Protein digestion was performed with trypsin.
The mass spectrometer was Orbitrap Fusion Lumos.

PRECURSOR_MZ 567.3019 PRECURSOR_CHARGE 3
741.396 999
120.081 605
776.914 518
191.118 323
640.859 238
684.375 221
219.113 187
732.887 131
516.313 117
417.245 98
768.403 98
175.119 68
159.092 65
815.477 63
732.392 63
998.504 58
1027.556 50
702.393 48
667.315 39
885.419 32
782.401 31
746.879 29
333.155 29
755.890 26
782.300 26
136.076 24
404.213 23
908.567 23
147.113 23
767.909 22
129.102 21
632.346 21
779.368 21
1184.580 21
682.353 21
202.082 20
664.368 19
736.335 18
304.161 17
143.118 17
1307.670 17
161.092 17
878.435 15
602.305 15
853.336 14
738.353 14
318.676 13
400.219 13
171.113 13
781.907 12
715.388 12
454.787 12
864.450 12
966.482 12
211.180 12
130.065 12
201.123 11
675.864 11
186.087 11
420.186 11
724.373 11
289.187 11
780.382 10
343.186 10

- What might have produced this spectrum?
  {"FANSPRPDLWVLER": "confident"}

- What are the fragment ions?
  * 120.081 = imm F
* 159.092 = imm W
* 175.119 = y1
* 186.087 = internal-AN
* 191.118 = a2
* 202.082 = internal-NS
* 219.113 = b2
* 304.161 = y2
* 333.155 = b3
* 343.186 = y5-NH3²⁺
* 400.219 = y3-NH3
* 417.245 = y3
* 420.186 = b4
* 516.313 = y4
* 632.346 = y10-NH3²⁺
* 640.859 = y10²⁺
* 675.864 = y11-NH3²⁺
* 684.375 = y11²⁺
* 702.393 = y5
* 732.392 = y12-H2O²⁺
* 732.887 = y12-NH3²⁺
* 741.396 = y12²⁺
* 767.909 = y13-H2O²⁺
* 768.403 = y13-NH3²⁺
* 776.914 = y13²⁺
* 815.477 = y6
* 885.419 = b8
* 998.504 = b9
* 1027.556 = y8
* 1184.580 = b10

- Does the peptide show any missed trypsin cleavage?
  No missed cleavages.